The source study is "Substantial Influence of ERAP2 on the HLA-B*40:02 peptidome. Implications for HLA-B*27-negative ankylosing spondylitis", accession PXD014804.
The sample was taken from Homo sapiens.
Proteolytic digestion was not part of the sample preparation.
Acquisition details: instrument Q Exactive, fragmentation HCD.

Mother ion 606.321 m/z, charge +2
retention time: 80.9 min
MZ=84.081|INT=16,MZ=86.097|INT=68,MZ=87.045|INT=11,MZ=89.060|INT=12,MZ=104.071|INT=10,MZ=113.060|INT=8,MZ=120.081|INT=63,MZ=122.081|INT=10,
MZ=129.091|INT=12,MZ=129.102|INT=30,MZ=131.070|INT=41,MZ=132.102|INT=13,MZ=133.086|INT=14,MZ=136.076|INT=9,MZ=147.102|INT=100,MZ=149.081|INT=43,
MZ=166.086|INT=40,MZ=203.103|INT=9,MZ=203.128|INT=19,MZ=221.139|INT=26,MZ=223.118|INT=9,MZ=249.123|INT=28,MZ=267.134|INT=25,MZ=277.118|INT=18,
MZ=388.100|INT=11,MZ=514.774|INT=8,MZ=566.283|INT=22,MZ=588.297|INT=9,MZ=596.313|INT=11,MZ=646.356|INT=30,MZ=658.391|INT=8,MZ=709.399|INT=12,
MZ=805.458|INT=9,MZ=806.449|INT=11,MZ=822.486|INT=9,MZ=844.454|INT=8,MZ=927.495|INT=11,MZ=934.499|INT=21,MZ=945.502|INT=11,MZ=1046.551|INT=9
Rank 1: KEFQLPTTTF
Reliability: strong
Molecular formula: C57H86N12O17
Monoisotopic mass: 1210.6234 Da
Bond coverage: 4 of 9
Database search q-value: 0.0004
Species: Homo sapiens
Measured neutral mass: 1210.627 Da
Order not shown by the fragments: K1-L5, P6-T7
What each peak is: 84.081 [Imm-K-NH3] | 86.097 [Imm-L/I] | 120.081 [Imm-F] | 166.086 [y1] | 249.123 [y2-H2O] | 267.134 [y2] | 514.774 [b9-H2O++] | 566.283 [y5] | 646.356 [b5] | 844.454 [b7] | 927.495 [b8-H2O] | 945.502 [b8] | 1046.551 [b9]